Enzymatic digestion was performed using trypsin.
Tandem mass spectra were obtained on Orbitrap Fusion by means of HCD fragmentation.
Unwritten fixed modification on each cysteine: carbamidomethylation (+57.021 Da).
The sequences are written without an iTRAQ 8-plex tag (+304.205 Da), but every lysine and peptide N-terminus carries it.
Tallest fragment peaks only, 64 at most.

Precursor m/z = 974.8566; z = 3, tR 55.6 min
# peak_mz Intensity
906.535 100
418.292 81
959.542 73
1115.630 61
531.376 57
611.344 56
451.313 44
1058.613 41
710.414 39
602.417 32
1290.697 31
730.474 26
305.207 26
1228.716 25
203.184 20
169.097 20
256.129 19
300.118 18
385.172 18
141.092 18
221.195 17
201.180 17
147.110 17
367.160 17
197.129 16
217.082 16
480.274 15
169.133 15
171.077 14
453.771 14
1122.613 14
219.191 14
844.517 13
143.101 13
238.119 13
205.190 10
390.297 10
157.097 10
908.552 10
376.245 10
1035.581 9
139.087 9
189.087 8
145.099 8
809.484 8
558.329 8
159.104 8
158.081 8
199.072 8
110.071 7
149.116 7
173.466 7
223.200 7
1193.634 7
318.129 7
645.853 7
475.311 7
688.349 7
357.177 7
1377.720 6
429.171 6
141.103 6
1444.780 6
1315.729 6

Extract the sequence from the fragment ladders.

In neutral form, the 3+ precursor at m/z 974.8566 has a mass of 2921.548 Da.

y series, reading in from the C-terminus, initial value water plus a proton (19.018):
y1 451.313: +432.295 = K(+304.21)
y2 611.344: +160.031 = C(+57.02)
y3 710.414: +99.070 = V
y4 809.484: +99.070 = V
y5 906.535: +97.051 = P
y6 1035.581: +129.046 = E
y7 1122.613: +87.032 = S
y8 1193.634: +71.021 = A
y9 1290.697: +97.063 = P
y10 1377.720: +87.023 = S
How far from the last y ion to MH+? 1544.84 = a gap (residues unknown)

b ladder, starting at 1.007 for a proton, read from the N-terminus:
b1 418.292: +417.285 = L/I with the terminal +304.21
b2 531.376: +113.084 = L/I
b3 602.417: +71.041 = A
b4 730.474: +128.057 = Q
b5 844.517: +114.043 = N
b6 959.542: +115.025 = D
b7 1058.613: +99.071 = V
b8 1115.630: +57.017 = G
b9 1228.716: +113.086 = L/I
b10 1315.729: +87.013 = S
b11 1444.780: +129.051 = E

Joining the ladders at b 1444.780 and y 1377.720: 101.06 = T

matched_peptide = IIAQNDVGLSETSPASEPVVCK; calculated_mass = 2921.563 Da. Telling L from I takes more than these masses.

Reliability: 99%
Identified fragments: {"906.535": "y5", "418.292": "b1", "959.542": "b6", "1115.630": "b8", "531.376": "b2", "611.344": "y2", "451.313": "y1", "1058.613": "b7", "710.414": "y3", "602.417": "b3", "1290.697": "y9", "730.474": "b4", "1228.716": "b9", "169.097": "internal PA", "256.129": "internal SPA", "300.118": "internal SET-H2O", "385.172": "internal PASE", "197.129": "internal PV", "217.082": "internal SE", "169.133": "internal PV-CO", "171.077": "internal TS-H2O", "453.771": "y5++", "1122.613": "y7", "844.517": "b5", "238.119": "internal SPA-H2O", "390.297": "a1", "157.097": "internal VG", "1035.581": "y6", "189.087": "internal TS", "809.484": "y4", "199.072": "internal SE-H2O", "1193.634": "y8", "318.129": "internal SET", "645.853": "y9++", "357.177": "internal TSPA", "1377.720": "y10", "429.171": "internal AQND", "141.103": "internal PA-CO", "1444.780": "b11", "1315.729": "b10"}